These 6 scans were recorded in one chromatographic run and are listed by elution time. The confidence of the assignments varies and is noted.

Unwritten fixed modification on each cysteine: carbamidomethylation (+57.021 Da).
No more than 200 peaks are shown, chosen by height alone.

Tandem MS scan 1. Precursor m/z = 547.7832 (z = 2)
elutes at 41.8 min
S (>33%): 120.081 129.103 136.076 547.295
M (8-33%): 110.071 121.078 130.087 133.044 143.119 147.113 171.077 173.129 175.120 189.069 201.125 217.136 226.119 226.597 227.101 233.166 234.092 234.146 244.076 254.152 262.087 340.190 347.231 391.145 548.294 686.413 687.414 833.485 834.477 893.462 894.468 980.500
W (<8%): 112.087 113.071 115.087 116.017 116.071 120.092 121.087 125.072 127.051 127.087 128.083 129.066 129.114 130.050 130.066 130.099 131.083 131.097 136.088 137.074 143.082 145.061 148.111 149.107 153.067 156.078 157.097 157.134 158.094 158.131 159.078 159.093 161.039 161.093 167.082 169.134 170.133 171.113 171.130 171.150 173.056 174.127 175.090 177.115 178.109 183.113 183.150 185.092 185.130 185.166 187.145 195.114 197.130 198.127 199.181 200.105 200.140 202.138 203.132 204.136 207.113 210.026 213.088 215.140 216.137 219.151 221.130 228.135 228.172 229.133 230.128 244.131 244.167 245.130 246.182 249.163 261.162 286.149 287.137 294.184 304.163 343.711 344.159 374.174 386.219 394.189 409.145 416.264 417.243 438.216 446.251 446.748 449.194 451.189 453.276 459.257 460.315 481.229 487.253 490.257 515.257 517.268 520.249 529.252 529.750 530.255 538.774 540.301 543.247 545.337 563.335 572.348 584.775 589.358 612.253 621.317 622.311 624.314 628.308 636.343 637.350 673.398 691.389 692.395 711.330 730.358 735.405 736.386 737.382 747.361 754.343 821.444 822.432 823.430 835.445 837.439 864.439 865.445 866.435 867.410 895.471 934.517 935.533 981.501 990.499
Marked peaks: y1 +K = 147.113, y2 +S = 234.146, y3 +L = 347.231, y4 +I = 460.315, y5 +E = 589.358, y6 +P = 686.413, y6^2 = 343.711, y7 +F = 833.485, y7^2 = 417.243, b2 +CT = 262.087, y1-H2O = 129.103, y1-NH3 = 130.087, y2-H2O = 216.137, y8-NH3^2 = 459.257, b2-H2O = 244.076, b3-H2O = 391.145, a1 = 133.044, a2 = 234.092, precursor-H2O^2 = 538.774, internal-PEI = 340.190, internal-FPE = 374.174, internal-PEIL = 453.276, F immonium = 120.081, y6 isotope = 687.414
What it could be:
* CTFPEILSK	0.99
Cleavages seen: 7 of 8

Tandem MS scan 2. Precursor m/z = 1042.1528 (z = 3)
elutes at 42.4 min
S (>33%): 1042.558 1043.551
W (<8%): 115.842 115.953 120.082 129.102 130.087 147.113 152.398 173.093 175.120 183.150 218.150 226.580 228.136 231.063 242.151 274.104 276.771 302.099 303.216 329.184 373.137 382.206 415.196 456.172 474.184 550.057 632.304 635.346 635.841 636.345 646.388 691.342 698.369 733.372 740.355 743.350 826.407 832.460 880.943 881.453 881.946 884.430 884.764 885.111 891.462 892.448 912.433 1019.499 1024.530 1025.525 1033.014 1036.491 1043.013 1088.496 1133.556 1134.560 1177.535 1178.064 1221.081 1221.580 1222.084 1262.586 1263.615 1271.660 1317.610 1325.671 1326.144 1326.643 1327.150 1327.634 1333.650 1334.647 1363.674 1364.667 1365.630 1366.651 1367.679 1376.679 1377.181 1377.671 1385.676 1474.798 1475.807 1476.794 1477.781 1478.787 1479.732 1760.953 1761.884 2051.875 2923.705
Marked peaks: y1 +R = 175.120, y2 +K = 303.216, y5 +TIE = 646.388, y17^2 = 1033.014, y20^2 +SSD = 1177.535, y21^2 +S = 1221.081, y23^2 +PL = 1326.144, y24^2 +T = 1376.679, b2 +DD = 231.063, b3 +A = 302.099, b4 +A = 373.137, b5 +T = 474.184, y23-NH3^2 = 1317.610, y24-H2O^2 = 1367.679, b5-H2O = 456.172, a3 = 274.104, precursor-NH3^3 = 1036.491, y21^2 isotope = 1221.580, y21^2 2nd isotope = 1222.084, y23^2 isotope = 1326.643, y23^2 2nd isotope = 1327.150, y24^2 isotope = 1377.181, y24^2 2nd isotope = 1377.671
What it could be:
* DDAATPLSSSDQTQ(+0.98)ETETKEVEDTIEKR	0.35
* DDAATPLSSSDQ(+0.98)TQETETKEVEDTIEKR	0.35

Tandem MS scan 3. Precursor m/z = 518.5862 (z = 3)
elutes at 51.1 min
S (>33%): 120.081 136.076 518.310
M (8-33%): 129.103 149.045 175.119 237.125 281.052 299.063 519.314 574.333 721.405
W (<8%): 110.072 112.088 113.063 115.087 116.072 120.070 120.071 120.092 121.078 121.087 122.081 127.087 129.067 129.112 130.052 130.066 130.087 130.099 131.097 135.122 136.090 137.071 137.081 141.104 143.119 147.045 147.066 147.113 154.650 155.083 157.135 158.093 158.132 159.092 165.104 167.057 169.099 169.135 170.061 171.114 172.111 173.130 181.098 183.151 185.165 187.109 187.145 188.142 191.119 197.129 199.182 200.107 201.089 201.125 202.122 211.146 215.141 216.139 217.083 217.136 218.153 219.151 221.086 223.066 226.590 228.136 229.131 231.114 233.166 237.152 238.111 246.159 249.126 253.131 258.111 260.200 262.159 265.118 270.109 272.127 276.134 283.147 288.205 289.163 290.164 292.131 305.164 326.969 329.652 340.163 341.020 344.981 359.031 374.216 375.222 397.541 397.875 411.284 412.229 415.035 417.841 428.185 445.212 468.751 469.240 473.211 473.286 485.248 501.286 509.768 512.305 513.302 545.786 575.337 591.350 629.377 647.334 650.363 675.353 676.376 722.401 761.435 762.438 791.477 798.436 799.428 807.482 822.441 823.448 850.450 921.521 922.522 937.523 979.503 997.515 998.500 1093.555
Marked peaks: y1 +R = 175.119, y2 +A = 246.159, y3 +Q = 374.216, y4 +V = 473.286, y5 +T = 574.333, y6 +F = 721.405, y7 +E = 850.450, y8 +F = 997.515, b2 +TY = 265.118, b3 +Y = 428.185, y1-NH3 = 158.093, y2-NH3 = 229.131, y8-H2O = 979.503, a2 = 237.125, R-NH3 immonium = 112.088, F immonium = 120.081, Y immonium = 136.076, Y immonium isotope = 137.081, y3 isotope = 375.222, y5 isotope = 575.337
What it could be:
* TYYQFEFTVQAR as its M+1 isotope	0.90
* TYYQ(+0.98)FEFTVQAR	0.10
Cleavages seen: 10 of 11
Protein match: PsbP-like protein 1, chloroplastic (PPL1, P82538)
Species: Arabidopsis thaliana

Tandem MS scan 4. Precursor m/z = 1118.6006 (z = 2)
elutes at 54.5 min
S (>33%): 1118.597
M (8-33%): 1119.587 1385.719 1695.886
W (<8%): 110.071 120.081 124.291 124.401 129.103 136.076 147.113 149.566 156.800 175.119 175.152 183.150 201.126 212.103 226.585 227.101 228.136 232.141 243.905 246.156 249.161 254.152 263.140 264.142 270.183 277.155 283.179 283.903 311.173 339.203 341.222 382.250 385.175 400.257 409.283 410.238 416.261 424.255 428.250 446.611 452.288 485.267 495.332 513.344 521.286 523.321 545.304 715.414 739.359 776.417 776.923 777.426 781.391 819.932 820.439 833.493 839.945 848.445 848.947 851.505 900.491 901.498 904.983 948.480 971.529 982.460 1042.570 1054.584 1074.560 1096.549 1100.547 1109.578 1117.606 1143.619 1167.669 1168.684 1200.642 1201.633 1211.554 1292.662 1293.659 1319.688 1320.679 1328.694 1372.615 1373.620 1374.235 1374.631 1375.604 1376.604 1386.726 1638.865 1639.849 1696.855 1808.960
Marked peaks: y1 +R = 175.119, y2 +A = 246.156, y4 +GI = 416.261, y5 +E = 545.304, y7 +AV = 715.414, y9 +GQ = 900.491, y10 +A = 971.529, y11 +A = 1042.570, y12 +T = 1143.619, y13 +G = 1200.642, y14 +Q = 1328.694, y15 +G = 1385.719, y18 +PGV = 1638.865, y18^2 = 819.932, y19 +G = 1695.886, y19^2 = 848.445, y20 +I = 1808.960, y20^2 = 904.983, b3 +VGL = 270.183, b4 +A = 341.222, b5 +S = 428.250, b10 = 851.505, y19-NH3^2 = 839.945, b5-H2O = 410.238, b6-H2O = 523.321, b10-H2O = 833.493, b16-NH3 = 1319.688, a2 = 129.103, a5 = 400.257, internal-SI = 201.126, internal-GPG = 212.103, internal-PGV = 254.152, internal-GPGV = 311.173, y18^2 isotope = 820.439, y19^2 isotope = 848.947, y9 isotope = 901.498, y15 isotope = 1386.726
What it could be:
* VGLASIGPGVGQGTAAGQAVEGIAR	0.99
Cleavages seen: 17 of 24

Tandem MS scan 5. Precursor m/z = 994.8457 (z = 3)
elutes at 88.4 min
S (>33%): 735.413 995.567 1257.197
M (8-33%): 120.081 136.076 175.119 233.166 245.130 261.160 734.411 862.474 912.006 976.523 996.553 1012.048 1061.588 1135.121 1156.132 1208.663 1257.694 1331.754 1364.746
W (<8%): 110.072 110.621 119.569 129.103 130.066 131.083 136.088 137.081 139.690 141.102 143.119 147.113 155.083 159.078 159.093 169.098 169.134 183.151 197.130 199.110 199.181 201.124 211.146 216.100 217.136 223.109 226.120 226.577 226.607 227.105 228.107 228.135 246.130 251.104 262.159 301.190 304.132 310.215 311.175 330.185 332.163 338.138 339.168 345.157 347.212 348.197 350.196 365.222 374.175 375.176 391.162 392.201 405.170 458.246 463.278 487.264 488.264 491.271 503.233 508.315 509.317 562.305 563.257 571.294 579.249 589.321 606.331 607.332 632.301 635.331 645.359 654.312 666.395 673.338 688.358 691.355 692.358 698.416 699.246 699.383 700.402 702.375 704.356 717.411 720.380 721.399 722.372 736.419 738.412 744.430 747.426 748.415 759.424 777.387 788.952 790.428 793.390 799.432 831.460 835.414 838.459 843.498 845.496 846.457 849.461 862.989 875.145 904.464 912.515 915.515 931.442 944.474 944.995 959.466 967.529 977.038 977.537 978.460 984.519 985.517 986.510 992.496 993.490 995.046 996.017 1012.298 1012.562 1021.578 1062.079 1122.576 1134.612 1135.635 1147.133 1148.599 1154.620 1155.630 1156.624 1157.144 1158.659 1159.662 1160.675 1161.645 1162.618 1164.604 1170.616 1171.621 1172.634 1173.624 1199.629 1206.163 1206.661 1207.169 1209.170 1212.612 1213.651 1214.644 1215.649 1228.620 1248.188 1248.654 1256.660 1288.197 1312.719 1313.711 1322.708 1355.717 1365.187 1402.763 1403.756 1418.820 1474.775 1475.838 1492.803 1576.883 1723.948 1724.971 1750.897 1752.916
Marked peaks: y1 +R = 175.119, y5 = 645.359, y6 +V = 744.430, y7 +V = 843.498, y9 +FA = 1061.588, y10 +P = 1158.659, y13 +NN(+0.98)S = 1474.775, y15 +FE = 1750.897, y16^2 +H = 944.474, y20^2 = 1155.630, y21^2 +T = 1206.163, b2 +AS = 159.078, y14-H2O^2 = 793.390, y17-NH3^2 = 992.496, b3-H2O = 304.132, b4-H2O = 391.162, b11-H2O = 1214.644, a2 = 131.083, H immonium = 110.072, F immonium = 120.081, Y immonium = 136.076, Y immonium isotope = 137.081, y20^2 isotope = 1156.132, y20^2 2nd isotope = 1156.624, y10 isotope = 1159.662, y10 2nd isotope = 1160.675, y21^2 isotope = 1206.661, y21^2 2nd isotope = 1207.169, b11-H2O isotope = 1215.649
What it could be:
* ASYSYTPVIIHFENN(+0.98)SPFAVVEELVR	0.15
* ASYSYTPVIIHFEN(+0.98)NSPFAVVEELVR	0.10

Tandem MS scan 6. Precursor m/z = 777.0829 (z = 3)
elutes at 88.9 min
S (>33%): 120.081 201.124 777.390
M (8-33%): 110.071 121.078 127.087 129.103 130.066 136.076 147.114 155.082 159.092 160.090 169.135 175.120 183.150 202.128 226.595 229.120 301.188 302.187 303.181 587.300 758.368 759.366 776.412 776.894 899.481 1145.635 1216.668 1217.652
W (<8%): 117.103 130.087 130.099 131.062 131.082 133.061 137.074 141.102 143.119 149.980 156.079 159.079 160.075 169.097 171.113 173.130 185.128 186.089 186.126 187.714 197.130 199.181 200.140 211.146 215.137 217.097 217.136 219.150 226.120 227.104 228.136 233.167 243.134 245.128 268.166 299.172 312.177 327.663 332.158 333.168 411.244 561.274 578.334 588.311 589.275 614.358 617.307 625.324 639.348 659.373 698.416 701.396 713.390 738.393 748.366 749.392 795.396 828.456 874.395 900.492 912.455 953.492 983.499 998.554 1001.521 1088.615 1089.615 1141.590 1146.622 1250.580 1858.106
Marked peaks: y1 +R = 175.120, y2 +H = 312.177, y4 +FQ = 587.300, y6 +QI = 828.456, y7 +A = 899.481, y8 +V = 998.554, y9 +F = 1145.635, y10 +A = 1216.668, b2 +DI = 229.120, a2 = 201.124, internal-ANL = 299.172, H immonium = 110.071, F immonium = 120.081, a2 isotope = 202.128, y7 isotope = 900.492
What it could be:
* DIVDGSANLNLAFVAQIFQHR as its M+1 isotope	0.50
* DIVDGSAN(+0.98)LNLAFVAQIFQHR	0.20
* DIVDGSANLN(+0.98)LAFVAQIFQHR	0.15

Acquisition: The sample was prepared from Arabidopsis thaliana. The study asks how state transitions affect thylakoid protein turnover in Arabidopsis. In vivo 15N labelling was used to measure turnover rates in wild type Col-0 and in stn7-1 and tap38-1 knockout mutants, which are locked in State I and State II respectively. Only two wild-type runs, at labelling time points T0 and T1, are present here. Thylakoid proteins reduced (TCEP), alkylated (iodoacetamide), trypsin in-solution digest, C18 desalting; nano-LC (Ultimate 3000, PepMap C18) on Orbitrap Exploris 240 with a long acetonitrile gradient; 15N metabolic labelling for turnover. Sample conditions: strain: Col-0; genotype: wild type; treatment: 15N metabolic labelling. Proteins were digested with trypsin. Spectra were recorded on Orbitrap Exploris 240 using HCD fragmentation.